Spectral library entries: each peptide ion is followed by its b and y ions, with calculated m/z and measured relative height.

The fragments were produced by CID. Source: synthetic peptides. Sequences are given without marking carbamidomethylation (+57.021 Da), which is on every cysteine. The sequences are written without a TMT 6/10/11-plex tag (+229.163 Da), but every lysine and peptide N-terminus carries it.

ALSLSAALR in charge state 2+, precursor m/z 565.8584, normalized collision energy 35
#1 175.1190:22 y1
#2 288.2030:4 y2
#3 301.2073:46 b1
#4 315.7003:2 y6++
#5 359.2401:7 y3
#6 414.2914:30 b2
#7 415.7584:6 y8++
#8 430.2773:8 y4
#9 501.3234:22 b3
#10 517.3093:18 y5
#11 614.4075:17 b4
#12 630.3933:17 y6
#13 701.4395:22 b5
#14 717.4254:59 y7
#15 772.4766:39 b6
#16 830.5094:62 y8
#17 843.5137:100 b7
#18 956.5978:48 b8

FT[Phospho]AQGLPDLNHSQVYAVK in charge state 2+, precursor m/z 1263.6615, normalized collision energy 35
#1 376.2757:26 y1
#2 377.2386:12 b1
#3 475.3441:18 y2
#4 546.3813:19 y3
#5 558.2526:10 b2
#6 629.2897:7 b3
#7 694.3984:3 y10++
#8 709.4446:36 y4
#9 751.9119:2 y11++
#10 752.3633:3 b11++
#11 757.3483:25 b4
#12 795.8794:5 b12++
#13 800.4382:7 y12++
#14 808.5130:21 y5
#15 814.3698:16 b5
#16 856.9803:6 y13++
#17 859.9087:4 b13++
#18 885.4910:5 y14++
#19 909.4429:6 b14++
#20 927.4539:56 b6
#21 936.5716:18 y6
#22 949.5203:5 y15++
#23 985.0389:4 y16++
#24 990.9745:6 b15++
#25 1023.6036:33 y7
#26 1024.5066:20 b7
#27 1026.4930:36 b16++
#28 1076.0273:14 b17++
#29 1139.5336:41 b8
#30 1160.6625:44 y8
#31 1252.6177:2 b9
#32 1274.7054:13 y9
#33 1366.6605:7 b10
#34 1387.7896:65 y10
#35 1502.8164:4 y11
#36 1503.7195:7 b11
#37 1599.8693:100 y12
#38 1712.9532:7 y13
#39 1718.8101:2 b13
#40 1769.9747:25 y14
#41 1817.8785:5 b14
#42 1898.0333:3 y15
#43 1969.0704:20 y16
#44 1980.9418:4 b15

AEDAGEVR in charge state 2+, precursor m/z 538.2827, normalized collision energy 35
#1 175.1190:17 y1
#2 230.6293:9 y4++
#3 266.1479:1 y5++
#4 274.1874:74 y2
#5 301.2073:5 b1
#6 403.2299:2 y3
#7 430.2499:15 b2
#8 460.2514:13 y4
#9 531.2885:66 y5
#10 545.2769:71 b3
#11 616.3140:9 b4
#12 646.3155:7 y6
#13 673.3354:8 b5
#14 775.3581:7 y7
#15 802.3781:100 b6
#16 901.4465:22 b7